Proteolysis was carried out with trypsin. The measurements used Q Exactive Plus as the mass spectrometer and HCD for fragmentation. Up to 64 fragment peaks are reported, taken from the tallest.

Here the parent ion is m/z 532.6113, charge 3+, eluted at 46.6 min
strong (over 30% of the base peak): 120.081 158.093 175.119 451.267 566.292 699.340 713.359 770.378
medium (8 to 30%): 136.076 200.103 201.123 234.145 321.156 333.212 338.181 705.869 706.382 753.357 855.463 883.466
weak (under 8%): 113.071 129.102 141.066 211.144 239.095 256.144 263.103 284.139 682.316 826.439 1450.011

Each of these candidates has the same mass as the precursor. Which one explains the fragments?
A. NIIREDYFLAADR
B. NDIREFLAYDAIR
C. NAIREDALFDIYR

The answer is C.

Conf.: 99%
Labelled peaks:
* 120.08 = immonium F
* 136.08 = immonium Y
* 158.09 = a2+
* 175.12 = y1+
* 263.10 = internal-FD
* 321.16 = y2-NH3+
* 338.18 = y2+
* 451.27 = y3+
* 566.29 = y4+
* 682.32 = b6-NH3+
* 699.34 = b6+
* 705.87 = y11++
* 713.36 = y5+
* 753.36 = b7-NH3+
* 770.38 = b7+
* 826.44 = y6+
* 855.46 = a8+
* 883.47 = b8+